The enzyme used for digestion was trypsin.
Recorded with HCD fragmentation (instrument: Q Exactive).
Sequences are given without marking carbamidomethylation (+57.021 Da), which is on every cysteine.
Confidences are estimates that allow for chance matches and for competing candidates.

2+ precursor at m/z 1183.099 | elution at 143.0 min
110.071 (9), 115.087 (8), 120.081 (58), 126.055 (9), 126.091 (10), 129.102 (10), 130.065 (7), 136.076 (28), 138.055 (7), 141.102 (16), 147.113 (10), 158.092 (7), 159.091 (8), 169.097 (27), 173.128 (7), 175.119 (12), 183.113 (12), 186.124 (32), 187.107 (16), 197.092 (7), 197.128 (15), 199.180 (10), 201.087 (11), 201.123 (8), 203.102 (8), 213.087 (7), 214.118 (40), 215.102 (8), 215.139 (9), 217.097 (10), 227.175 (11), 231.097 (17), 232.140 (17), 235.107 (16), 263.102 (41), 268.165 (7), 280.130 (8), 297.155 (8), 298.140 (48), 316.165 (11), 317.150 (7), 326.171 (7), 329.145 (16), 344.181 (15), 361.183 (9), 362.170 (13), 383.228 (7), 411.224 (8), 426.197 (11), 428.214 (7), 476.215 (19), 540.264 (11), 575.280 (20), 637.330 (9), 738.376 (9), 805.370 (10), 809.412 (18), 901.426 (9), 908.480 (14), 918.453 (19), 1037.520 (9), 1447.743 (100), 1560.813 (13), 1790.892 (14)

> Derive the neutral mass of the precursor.
Take the m/z, subtract 1.00728, multiply what remains by 2, and you get 2364.183 Da.

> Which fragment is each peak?
1447.743 → y13
120.081 → imm F
298.140 → internal PAE
263.102 → b2
214.118 → internal VN
186.124 → internal VN-28
136.076 → imm Y
169.097 → internal PA
575.280 → b5
918.453 → b8
476.215 → b4
809.412 → y7
232.140 → y2
231.097 → internal TE
141.102 → internal PA-28
187.107 → internal DV-28
235.107 → a2
329.145 → internal DVN
344.181 → internal TEL
1790.892 → y16
908.480 → y8
1560.813 → y14
362.170 → b3
183.113 → internal VT-18
175.119 → y1
201.087 → internal AE
540.264 → internal PAEIE
805.370 → b7
1037.520 → y9
738.376 → y6
901.426 → b8-17
637.330 → y5
361.183 → y3
203.102 → internal TE-28
215.102 → internal DV
201.123 → internal VT
411.224 → internal ELPA
280.130 → internal PAE-18
326.171 → internal TEL-18
213.087 → internal TE-18
158.092 → y1-17
428.214 → internal DVNV
173.128 → internal VT-28

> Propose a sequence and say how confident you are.
#1 FDVNVTELPAEIEVATYIEGR [99%]

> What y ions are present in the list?
y1, y2, y3, y5, y6, y7, y8, y9, y13, y14 and y16.

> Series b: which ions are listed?
b2, b3, b4, b5, b7 and b8.